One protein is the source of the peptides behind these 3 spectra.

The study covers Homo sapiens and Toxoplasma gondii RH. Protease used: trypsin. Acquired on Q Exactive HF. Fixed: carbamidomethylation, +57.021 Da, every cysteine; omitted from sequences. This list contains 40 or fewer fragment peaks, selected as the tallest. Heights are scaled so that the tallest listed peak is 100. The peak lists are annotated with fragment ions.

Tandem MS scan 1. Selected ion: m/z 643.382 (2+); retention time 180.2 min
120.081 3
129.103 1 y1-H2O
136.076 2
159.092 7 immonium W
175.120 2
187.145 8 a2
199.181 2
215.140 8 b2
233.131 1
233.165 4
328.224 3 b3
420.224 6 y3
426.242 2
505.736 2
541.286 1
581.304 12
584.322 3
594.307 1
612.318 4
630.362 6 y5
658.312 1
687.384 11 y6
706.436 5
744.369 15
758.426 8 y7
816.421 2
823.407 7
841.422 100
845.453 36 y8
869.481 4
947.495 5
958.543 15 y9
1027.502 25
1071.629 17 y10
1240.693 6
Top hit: TILISAGPLWSK
Reliability: 99%

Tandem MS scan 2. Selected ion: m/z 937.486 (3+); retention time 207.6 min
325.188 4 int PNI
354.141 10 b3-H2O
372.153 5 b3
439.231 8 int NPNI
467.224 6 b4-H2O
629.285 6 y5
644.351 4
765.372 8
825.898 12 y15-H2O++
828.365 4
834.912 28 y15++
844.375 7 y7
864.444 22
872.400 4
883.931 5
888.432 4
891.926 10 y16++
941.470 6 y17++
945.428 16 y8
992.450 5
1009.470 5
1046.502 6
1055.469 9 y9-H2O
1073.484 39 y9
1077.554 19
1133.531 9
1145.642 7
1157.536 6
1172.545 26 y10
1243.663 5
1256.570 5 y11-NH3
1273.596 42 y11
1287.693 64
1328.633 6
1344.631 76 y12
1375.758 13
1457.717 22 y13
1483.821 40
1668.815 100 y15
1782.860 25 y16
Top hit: EQNIFVVVVNPNIATVQTSQHMADR
Reliability: 99%
Looks chimeric with: LSDALAVEDDQVAPVPLNVVETSSSVR/3 at m/z 937.49, with y7 765.372, y8 864.444, y10 1077.554, b11 1157.536, y12 1287.693, y14 1483.821

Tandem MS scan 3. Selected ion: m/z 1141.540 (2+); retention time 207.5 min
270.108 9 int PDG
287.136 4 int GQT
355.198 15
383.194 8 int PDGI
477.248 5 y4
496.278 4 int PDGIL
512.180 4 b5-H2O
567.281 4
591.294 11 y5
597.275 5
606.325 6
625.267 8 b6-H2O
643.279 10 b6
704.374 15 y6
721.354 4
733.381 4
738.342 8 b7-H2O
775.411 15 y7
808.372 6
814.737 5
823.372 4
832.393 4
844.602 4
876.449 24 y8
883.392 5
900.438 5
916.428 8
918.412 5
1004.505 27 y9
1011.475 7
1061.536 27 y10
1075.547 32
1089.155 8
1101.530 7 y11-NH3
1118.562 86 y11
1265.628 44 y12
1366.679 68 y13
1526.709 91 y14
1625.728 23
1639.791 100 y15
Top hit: EMPDGILCTFGGQTALNCAVK
Reliability: 99%

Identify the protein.
Carbamoyl phosphate synthetase II (BN1205_030630, B9QN40, Toxoplasma gondii).